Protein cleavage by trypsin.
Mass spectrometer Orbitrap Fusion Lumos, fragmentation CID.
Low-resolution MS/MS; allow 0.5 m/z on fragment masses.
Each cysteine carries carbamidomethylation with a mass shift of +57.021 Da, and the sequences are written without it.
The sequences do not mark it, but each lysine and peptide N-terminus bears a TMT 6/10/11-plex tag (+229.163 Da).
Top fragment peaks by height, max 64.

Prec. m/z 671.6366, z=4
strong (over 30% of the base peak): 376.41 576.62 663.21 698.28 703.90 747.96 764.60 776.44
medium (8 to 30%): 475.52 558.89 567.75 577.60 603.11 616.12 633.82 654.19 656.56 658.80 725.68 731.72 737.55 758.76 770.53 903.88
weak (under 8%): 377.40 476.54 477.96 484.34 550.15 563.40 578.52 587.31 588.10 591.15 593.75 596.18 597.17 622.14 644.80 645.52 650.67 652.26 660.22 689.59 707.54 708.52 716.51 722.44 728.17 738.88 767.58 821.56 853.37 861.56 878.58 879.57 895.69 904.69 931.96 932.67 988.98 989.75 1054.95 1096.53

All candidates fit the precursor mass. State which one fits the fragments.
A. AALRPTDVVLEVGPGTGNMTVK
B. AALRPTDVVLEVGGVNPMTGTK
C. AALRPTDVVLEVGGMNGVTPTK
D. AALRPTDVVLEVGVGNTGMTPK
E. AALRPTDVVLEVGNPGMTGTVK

Option A: AALRPTDVVLEVGPGTGNMTVK.

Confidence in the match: very high, 99%
Peak labels:
y1 376.41
y2 475.52
y3 576.62
y4 707.54
y6 878.58
y9^2 567.75
b7^2 477.96
b10^2 633.82
b11^2 698.28
b13^2 776.44
b15^2 853.37
b16^2 903.88
y1+i 377.40
y2+i 476.54
y3+i 577.60
y4+i 708.52
y6+i 879.57